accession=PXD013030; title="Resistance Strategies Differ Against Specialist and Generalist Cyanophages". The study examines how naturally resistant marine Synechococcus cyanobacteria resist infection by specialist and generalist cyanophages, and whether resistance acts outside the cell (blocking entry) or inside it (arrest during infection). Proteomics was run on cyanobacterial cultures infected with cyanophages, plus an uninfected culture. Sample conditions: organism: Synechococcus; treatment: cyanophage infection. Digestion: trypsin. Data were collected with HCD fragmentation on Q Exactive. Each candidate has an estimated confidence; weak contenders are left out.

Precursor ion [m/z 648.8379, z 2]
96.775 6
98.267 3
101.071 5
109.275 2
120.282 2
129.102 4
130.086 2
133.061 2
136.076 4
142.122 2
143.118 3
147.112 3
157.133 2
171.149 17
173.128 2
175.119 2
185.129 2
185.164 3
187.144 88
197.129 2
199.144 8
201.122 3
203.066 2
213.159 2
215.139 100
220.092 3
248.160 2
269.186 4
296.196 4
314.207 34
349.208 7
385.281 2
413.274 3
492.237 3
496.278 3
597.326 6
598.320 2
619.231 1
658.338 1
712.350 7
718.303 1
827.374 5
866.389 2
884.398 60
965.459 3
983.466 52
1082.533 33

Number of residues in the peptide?
Peptide length = 12 residues.

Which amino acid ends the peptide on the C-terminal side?
Lysine, i.e. K.

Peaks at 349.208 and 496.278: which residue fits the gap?
The match is phenylalanine (F): gap 147.070, residue mass 147.068.

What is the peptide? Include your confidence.
- TLVVGDDTFTTK, very high

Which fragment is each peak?
y1-H2O (129.102), y1-NH3 (130.086), y1 (147.112), int(VV-CO) (171.149), int(LV-CO) (185.164), a2 (187.144), b2-H2O (197.129), int(VV) (199.144), int(LV) (213.159), b2 (215.139), y2 (248.160), b3-H2O (296.196), b3 (314.207), y3 (349.208), a4 (385.281), b4 (413.274), y9++ (492.237), y4 (496.278), y5 (597.326), y6 (712.350), y7 (827.374), y8-H2O (866.389), y8 (884.398), y9-H2O (965.459), y9 (983.466), y10 (1082.533)

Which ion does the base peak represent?
The ion observed at m/z 215.139 is b2. It represents the first 2 residues (TL), charge 1+.